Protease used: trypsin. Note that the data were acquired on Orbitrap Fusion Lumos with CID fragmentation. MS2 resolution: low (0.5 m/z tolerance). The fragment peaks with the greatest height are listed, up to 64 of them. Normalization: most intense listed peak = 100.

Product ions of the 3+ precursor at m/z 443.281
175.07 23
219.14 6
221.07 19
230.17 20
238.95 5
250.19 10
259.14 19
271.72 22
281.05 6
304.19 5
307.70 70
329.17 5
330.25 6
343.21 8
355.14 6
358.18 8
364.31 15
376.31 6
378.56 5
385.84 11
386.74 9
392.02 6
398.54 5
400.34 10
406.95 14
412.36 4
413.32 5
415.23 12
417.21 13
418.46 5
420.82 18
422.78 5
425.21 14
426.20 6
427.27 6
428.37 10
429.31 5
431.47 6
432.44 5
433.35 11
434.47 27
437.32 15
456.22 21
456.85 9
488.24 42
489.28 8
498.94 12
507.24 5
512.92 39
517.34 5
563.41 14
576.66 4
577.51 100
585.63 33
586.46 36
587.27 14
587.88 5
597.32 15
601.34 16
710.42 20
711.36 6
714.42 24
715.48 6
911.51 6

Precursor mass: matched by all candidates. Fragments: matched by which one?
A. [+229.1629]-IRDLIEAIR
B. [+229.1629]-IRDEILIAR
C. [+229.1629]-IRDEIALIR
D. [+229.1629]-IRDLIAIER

Best fit: D
Matched b and y ions stand at 13 for A, 11 for B, 11 for C and 18 for D.

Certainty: secure, 99%
Identified fragments:
mz,ion
175.07,y1
250.19,b2++
304.19,y2
307.70,b3++
343.21,b1
364.31,b4++
415.23,y7++
417.21,y3
420.82,b5++
437.32,precursor-H2O+++
456.22,b6++
488.24,y4
489.28,y4 isotope
512.92,b7++
577.51,b8++
586.46,a3
597.32,b3-NH3
601.34,y5
710.42,b4-NH3
711.36,b4-NH3 isotope
714.42,y6
715.48,y6 isotope
911.51,b6